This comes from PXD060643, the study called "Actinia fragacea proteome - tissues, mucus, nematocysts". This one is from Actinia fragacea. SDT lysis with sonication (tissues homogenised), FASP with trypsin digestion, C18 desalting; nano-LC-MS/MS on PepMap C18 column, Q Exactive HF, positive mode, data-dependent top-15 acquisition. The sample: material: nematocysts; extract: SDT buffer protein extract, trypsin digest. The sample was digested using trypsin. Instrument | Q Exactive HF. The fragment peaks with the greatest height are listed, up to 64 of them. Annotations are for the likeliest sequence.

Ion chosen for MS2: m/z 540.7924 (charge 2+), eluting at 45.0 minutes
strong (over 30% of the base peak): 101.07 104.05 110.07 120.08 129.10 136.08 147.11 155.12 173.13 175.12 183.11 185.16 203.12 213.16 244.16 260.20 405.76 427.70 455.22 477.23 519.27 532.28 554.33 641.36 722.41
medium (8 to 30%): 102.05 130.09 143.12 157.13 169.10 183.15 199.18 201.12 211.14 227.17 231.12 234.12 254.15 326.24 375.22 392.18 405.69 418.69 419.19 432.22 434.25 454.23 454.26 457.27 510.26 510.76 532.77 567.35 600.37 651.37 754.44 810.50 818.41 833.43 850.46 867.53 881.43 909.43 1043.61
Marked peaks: a2 = 203.12; y1-H2O = 129.10; imm. Y = 136.08; y1 = 147.11; y2 = 260.20; precursor-NH3++ = 532.28; imm. Q = 101.07; imm. M = 104.05; y6 = 722.41; y1-NH3 = 130.09; y7-NH3 = 833.43; y7 = 850.46; y5 = 651.37; internal-YLD = 392.18; b2 = 231.12; y3 = 375.22
Match: VMQAYLDIK
Confidence: 0.99
Modifications: none; Chemical formula: C49H81N11O14S; Calculated monoisotopic mass: 1079.5685 Da; Precursor error: +1.6 ppm; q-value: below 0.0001; Protein: RNA helicase (LOC116289777, A0A6P8HAF5); Location: 713-721; Precursor neutral mass: 1079.570 Da